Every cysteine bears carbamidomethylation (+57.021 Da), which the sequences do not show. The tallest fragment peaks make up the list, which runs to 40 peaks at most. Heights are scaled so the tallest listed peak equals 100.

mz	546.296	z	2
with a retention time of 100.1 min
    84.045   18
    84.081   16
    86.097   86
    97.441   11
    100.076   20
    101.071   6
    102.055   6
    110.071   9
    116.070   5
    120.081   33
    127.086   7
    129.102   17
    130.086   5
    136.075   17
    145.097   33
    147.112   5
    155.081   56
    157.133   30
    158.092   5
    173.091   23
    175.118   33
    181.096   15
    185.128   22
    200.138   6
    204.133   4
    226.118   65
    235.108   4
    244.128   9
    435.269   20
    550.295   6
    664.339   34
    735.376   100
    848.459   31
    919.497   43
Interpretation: ATALANDFLR (99%)
Modifications: none
Elemental formula: C48H78N14O15
Matched intensity: 79%
Cleavages seen: 7 of 9
Protein's organism: Mus musculus
Residues whose order the peaks leave open: A1-T2, F8-L9
Annotated peaks: 86.097 is imm. L/I, 120.081 is imm. F, 145.097 is a_2+, 155.081 is b_2-H2O+, 157.133 is int(AL-CO), 158.092 is y_1-NH3+, 173.091 is b_2+, 175.118 is y_1+, 185.128 is int(AL), 226.118 is b_3-H2O+, 244.128 is b_3+, 435.269 is y_3+, 550.295 is y_4+, 664.339 is y_5+, 735.376 is y_6+, 848.459 is y_7+, 919.497 is y_8+

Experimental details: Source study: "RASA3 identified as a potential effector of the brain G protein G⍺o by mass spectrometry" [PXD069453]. This sample is of Mus musculus origin. Digested with trypsin. The instrument used was Q Exactive Plus.